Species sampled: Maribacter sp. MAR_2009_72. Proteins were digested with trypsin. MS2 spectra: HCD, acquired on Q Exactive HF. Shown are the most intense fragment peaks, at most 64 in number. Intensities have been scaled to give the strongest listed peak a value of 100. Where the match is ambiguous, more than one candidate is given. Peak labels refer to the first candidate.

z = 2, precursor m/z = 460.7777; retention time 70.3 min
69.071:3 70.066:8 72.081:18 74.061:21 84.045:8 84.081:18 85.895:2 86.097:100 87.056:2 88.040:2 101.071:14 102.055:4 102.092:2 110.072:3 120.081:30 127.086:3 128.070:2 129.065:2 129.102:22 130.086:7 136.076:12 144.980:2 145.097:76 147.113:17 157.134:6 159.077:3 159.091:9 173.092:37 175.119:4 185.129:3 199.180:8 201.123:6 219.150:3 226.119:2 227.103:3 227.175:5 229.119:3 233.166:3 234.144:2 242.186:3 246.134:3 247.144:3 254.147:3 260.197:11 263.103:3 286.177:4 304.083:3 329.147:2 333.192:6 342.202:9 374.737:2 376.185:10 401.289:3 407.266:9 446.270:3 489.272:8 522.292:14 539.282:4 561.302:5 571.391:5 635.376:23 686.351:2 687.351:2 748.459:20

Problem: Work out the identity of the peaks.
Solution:
| m/z | ion |
|---|---|
| 147.113 | y1 +K |
| 260.197 | y2 +L |
| 407.266 | y3 +F |
| 522.292 | y4 +D |
| 635.376 | y5 +L |
| 748.459 | y6 +L |
| 374.737 | y6^2 |
| 173.092 | b2 +TA |
| 286.177 | b3 +L |
| 129.102 | y1-H2O |
| 130.086 | y1-NH3 |
| 242.186 | y2-H2O |
| 74.061 | a1 |
| 145.097 | a2 |
| 157.134 | int. AL-CO |
| 185.129 | int. AL |
| 199.180 | int. LL-CO |
| 201.123 | int. LD-CO |
| 227.175 | int. LL |
| 229.119 | int. LD |
| 263.103 | int. DF |
| 342.202 | int. LLD |
| 376.185 | int. LDF |
| 489.272 | int. LLDF |
| 84.081 | imm K-NH3 |
| 86.097 | imm L/I |
| 88.040 | imm D |
| 120.081 | imm F |

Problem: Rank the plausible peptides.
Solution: TALLDFLK
Probability correct: 99%

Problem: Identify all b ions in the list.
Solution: b2 and b3.